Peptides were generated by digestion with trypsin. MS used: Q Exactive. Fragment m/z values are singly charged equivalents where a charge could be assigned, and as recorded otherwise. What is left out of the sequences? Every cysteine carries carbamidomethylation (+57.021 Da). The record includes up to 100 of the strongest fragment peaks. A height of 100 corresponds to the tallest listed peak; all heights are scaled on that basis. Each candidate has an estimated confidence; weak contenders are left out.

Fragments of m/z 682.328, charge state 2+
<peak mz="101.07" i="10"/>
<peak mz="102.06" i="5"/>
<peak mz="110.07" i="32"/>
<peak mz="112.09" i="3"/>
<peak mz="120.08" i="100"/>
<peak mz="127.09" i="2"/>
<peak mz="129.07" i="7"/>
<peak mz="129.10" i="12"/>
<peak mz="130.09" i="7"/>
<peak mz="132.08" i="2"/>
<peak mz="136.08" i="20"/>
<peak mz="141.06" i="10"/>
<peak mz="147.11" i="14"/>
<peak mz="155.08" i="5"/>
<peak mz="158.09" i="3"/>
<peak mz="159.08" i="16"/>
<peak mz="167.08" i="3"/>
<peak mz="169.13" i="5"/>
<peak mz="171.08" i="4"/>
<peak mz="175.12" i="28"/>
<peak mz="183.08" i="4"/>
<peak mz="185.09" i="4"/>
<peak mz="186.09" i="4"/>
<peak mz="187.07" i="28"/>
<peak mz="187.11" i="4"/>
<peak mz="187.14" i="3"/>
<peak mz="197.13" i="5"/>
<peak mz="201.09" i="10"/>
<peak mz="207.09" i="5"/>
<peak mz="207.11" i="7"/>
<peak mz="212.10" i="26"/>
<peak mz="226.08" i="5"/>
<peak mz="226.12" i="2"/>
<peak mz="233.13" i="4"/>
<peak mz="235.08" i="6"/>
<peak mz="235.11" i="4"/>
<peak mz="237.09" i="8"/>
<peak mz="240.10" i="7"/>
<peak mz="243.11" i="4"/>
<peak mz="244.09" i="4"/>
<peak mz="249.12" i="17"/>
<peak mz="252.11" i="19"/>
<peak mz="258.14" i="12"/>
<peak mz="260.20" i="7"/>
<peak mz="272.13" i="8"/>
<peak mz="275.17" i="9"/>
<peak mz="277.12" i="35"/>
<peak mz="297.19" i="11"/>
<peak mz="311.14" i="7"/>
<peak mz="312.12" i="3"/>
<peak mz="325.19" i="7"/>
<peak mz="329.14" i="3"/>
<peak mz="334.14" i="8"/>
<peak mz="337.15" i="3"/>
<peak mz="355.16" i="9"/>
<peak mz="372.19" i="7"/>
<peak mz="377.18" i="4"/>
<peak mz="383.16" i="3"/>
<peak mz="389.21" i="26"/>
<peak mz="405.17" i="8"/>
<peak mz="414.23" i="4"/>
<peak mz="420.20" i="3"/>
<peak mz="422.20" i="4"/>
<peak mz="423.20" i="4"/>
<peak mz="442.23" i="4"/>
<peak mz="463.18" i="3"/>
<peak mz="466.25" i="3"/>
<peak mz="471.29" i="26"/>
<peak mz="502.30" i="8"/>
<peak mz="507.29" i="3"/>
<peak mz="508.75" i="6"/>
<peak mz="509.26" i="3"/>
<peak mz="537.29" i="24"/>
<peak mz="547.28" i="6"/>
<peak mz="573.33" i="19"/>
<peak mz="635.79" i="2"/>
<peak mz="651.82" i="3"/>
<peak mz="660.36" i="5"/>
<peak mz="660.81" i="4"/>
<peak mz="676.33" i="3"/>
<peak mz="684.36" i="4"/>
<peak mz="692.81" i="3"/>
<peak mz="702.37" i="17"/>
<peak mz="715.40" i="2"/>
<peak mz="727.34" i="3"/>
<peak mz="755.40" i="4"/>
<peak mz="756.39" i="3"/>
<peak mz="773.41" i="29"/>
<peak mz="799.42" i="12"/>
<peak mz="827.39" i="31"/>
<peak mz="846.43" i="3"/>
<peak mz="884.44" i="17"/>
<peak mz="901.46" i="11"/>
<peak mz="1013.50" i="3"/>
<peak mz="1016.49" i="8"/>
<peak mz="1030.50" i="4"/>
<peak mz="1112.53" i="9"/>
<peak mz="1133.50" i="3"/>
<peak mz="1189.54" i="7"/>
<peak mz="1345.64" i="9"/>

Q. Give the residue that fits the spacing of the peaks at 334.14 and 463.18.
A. Peak-to-peak difference 129.04; matches glutamate (E), residue mass 129.04.

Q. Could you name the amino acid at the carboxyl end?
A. K = lysine.

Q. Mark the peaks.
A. 120.08 immonium F, 773.41 y7, 187.07 b2, 389.21 y3, 573.33 y5, 702.37 y6, 884.44 y8-NH3, 159.08 a2, 147.11 y1, 129.10 y1-H2O, 258.14 y2-NH3, 901.46 y8, 101.07 immonium Q, 275.17 y2, 334.14 b3, 405.17 internal FEQ, 502.30 y4, 311.14 internal EQA-H2O, 130.09 y1-NH3, 372.19 y3-NH3, 102.06 immonium E, 755.40 y7-H2O, 442.23 y8-H2O++, 684.36 y6-H2O, 1030.50 y9, 756.39 y7-NH3, 463.18 b4, 329.14 internal EQA

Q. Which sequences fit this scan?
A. GEFEQAEALNQK
Reliability: near certain
Close rivals: none

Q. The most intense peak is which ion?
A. Assignment for m/z 120.08: immonium F, i.e. the immonium ion of phenylalanine.